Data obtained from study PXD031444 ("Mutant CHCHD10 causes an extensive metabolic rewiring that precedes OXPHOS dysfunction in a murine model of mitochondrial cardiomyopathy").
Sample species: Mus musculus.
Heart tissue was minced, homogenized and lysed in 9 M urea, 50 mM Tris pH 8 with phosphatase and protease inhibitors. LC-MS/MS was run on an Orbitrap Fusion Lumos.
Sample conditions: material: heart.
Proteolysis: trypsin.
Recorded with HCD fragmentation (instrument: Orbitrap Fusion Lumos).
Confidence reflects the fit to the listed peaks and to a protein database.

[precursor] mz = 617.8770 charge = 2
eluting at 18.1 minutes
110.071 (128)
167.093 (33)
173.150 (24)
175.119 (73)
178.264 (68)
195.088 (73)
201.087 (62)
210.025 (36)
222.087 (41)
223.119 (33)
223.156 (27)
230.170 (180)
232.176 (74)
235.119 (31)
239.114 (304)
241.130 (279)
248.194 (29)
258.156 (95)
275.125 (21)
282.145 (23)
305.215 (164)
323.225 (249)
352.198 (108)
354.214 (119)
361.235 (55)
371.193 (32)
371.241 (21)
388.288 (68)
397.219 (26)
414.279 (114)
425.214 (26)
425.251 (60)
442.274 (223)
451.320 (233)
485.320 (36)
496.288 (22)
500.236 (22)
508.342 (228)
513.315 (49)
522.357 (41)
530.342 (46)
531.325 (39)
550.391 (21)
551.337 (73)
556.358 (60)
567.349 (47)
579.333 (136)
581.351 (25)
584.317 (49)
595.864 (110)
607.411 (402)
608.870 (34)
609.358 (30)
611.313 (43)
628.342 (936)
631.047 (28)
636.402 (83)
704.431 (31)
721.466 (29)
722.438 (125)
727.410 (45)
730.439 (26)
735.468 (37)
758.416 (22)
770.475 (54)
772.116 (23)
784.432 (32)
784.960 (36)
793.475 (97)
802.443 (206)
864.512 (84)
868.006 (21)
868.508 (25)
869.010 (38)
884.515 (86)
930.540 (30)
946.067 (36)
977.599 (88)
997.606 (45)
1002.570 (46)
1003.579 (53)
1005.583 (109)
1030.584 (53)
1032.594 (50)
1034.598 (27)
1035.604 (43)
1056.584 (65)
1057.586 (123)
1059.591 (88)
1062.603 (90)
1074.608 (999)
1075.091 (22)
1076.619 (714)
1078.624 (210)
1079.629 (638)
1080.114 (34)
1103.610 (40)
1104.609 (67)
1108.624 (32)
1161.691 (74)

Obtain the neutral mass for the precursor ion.
1233.739 Da = 2 × (m/z − 1.00728).

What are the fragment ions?
y1 +K[TMTpro] at 451.32, y2 +G at 508.34, y3 +V at 607.41, y4 +D at 722.44, y5 +A at 793.48, y6 +A at 864.51, y7 +L at 977.60, y8++ +R at 567.35, b2 +TR at 258.16, b3 +L at 371.24, b4 +A at 442.27, b5 +A at 513.32, b6 +D at 628.34, b7 +V at 727.41, b8 +G at 784.43, y4-H2O at 704.43, b2-NH3 at 241.13, b3-NH3 at 354.21, b4-NH3 at 425.25, b5-NH3 at 496.29, b6-NH3 at 611.31, a5 at 485.32, prec-H2O++ at 608.87, prec-NH3++ at 609.36, int(LAAD) at 371.19, intact tag at 305.22

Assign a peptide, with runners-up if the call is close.
1. TRLAADVGK[TMTpro]	very high

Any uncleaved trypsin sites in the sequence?
1; cleavage was missed after R2.

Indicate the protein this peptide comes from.
ADP/ATP translocase 1 (Slc25a4, P48962), residues 139 to 147; number of other genes with the same peptide: 1.

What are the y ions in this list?
y1, y2, y3, y4, y5, y6, y7 and y8.